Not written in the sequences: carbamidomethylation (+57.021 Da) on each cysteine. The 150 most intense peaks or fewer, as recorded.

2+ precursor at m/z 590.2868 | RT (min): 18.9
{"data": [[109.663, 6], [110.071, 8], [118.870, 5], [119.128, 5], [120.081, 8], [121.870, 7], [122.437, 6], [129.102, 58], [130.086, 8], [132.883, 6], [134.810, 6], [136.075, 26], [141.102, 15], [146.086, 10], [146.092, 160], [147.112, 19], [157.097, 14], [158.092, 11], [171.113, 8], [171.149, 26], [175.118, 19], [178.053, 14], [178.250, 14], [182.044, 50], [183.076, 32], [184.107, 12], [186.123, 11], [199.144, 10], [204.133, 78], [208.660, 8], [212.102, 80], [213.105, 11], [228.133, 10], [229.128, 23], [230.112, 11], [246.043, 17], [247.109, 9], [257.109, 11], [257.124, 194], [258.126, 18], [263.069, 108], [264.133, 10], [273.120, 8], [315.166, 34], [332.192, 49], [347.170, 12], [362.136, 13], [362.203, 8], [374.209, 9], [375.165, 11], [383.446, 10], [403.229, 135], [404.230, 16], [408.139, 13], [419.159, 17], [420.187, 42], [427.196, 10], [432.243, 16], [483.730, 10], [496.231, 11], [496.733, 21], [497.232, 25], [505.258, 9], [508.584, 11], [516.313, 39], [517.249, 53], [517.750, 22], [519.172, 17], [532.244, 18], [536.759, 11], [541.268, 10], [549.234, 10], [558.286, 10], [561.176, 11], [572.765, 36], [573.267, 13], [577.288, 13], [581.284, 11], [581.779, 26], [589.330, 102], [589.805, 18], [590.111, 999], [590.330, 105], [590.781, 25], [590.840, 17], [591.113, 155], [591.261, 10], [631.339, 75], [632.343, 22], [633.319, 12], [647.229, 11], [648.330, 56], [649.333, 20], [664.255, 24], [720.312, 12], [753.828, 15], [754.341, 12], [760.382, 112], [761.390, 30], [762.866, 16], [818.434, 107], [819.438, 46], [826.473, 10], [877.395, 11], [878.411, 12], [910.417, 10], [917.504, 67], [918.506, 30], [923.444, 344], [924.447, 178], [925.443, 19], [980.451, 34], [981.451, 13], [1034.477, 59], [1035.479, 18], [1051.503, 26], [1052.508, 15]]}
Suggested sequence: DM[+15.9949]VGIAQTGSGK
Assignment confidence: likely, 80%
Observed mass: 1178.559 Da
Peak assignments:
y_1-H2O: 129.102
y_1-NH3: 130.086
y_1: 147.112
y_2-H2O: 186.123
y_2: 204.133
b_2: 263.069
b_3: 362.136
b_4: 419.159
b_5: 532.244
p-CH4SO++: 558.286
y_6: 577.288
p-H2O++: 581.284
p-NH3++: 581.779
y_7: 648.330
y_7 M+1: 649.333
y_9: 818.434
y_9 M+1: 819.438
y_10: 917.504
y_10 M+1: 918.506

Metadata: Proteolysis: trypsin. Note that the data were acquired on Orbitrap Fusion Lumos with HCD fragmentation.